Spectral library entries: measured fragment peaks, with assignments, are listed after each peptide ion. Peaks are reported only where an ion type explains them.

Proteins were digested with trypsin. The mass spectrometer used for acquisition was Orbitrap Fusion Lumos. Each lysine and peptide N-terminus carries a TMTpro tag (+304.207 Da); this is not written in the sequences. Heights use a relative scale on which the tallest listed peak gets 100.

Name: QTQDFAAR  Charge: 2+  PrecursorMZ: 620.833
120.081	6.79 imm(F)
175.119	37.84 y1
229.129	8.41 y2-NH3
246.156	3.82 y2
300.167	4.70 y3-NH3
305.215	4.89 cleaved tag
317.193	5.47 y3
345.141	5.20 internal-TQD
433.273	17.69 b1
447.236	5.67 y4-NH3
464.261	100.00 y4
534.321	5.46 b2
562.262	3.50 y5-NH3
579.288	6.41 y5
611.832	8.61 precursor-H2O++
612.322	6.75 precursor-NH3++
662.377	7.61 b3
707.346	6.47 y6
760.379	4.92 b4-NH3
777.406	50.26 b4
791.366	2.80 y7-NH3
808.394	15.33 y7
896.483	3.11 a5
924.476	11.83 b5
995.510	12.28 b6
Confidence in the match: 99%

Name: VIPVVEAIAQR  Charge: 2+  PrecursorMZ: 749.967
175.118	9.91 y1
200.103	2.14 internal-AQ
286.151	4.34 y2-NH3
296.196	3.89 internal-PVV
300.154	2.59 internal-VEA
303.177	2.26 y2
305.214	12.67 cleaved tag
357.187	8.29 y3-NH3
374.214	3.93 y3
376.287	23.68 a1
404.282	77.90 b1
425.239	4.85 internal-PVVE
487.299	3.49 y4
489.372	5.93 a2
496.275	8.87 internal-PVVEA
517.366	60.18 b2
558.335	24.42 y5
609.359	10.53 internal-PVVEAI
685.497	1.79 a4
687.374	6.61 y6
713.487	18.23 b4
740.959	3.21 precursor-H2O++
786.444	8.14 y7
812.558	7.75 b5
885.520	4.40 y8
941.595	8.35 b6
965.542	4.51 y9-NH3
982.565	100.00 y9
1012.633	10.13 b7
1095.649	48.55 y10
1125.721	4.15 b8
1196.752	2.11 b9
Confidence in the match: 99%

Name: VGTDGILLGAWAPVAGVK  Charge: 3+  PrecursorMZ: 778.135
159.091	56.90 imm(W)
268.165	15.13 internal-APV
284.196	12.80 internal-GIL
305.213	23.60 cleaved tag
404.280	18.71 b1
437.787	17.38 y6++
451.319	90.14 y1
550.385	17.92 y2
607.408	82.78 y3
677.380	15.58 b4
678.446	65.59 y4
819.485	13.88 a6
847.483	100.00 b6
874.567	96.81 y6
945.604	16.42 y7
960.566	63.85 b7
1073.648	19.33 b8
1130.672	30.35 b9
1201.706	34.20 b10
Confidence in the match: 99%

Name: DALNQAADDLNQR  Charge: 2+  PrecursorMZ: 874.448
175.119	14.37 y1
243.108	5.14 internal-NQ
286.151	6.35 y2-NH3
303.177	4.30 y2
305.214	5.70 cleaved tag
400.193	10.22 y3-NH3
417.218	7.22 y3
420.242	50.38 b1
463.281	3.73 a2
491.279	24.57 b2
513.277	3.28 y4-NH3
530.304	100.00 y4
576.366	9.95 a3
604.363	24.72 b3
628.301	4.93 y5-NH3
645.330	90.58 y5
690.410	2.82 a4
718.405	20.16 b4
760.356	13.67 y6
831.395	7.55 y7
846.461	17.29 b5
865.441	8.78 precursor-H2O++
865.933	33.63 precursor-NH3++
902.433	19.29 y8
917.500	17.61 b6
988.539	6.76 b7
1013.455	4.77 y9-NH3
1030.488	10.32 y9
1086.539	3.82 b8-NH3
1103.567	22.44 b8
1127.507	7.73 y10-NH3
1144.532	17.71 y10
1218.591	27.49 b9
1257.615	13.57 y11
1328.653	71.48 y12
1331.673	5.76 b10
1445.706	4.76 b11
Confidence in the match: 99%

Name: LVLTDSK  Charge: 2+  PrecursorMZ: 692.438
305.215	51.96 cleaved tag
390.304	29.76 a1
418.298	100.00 b1
451.318	67.11 y1
517.367	79.69 b2
538.353	52.22 y2
630.453	53.51 b3
653.380	34.13 y3
754.428	43.62 y4
846.526	54.98 b5
867.513	42.87 y5
966.580	39.58 y6
Confidence in the match: 99%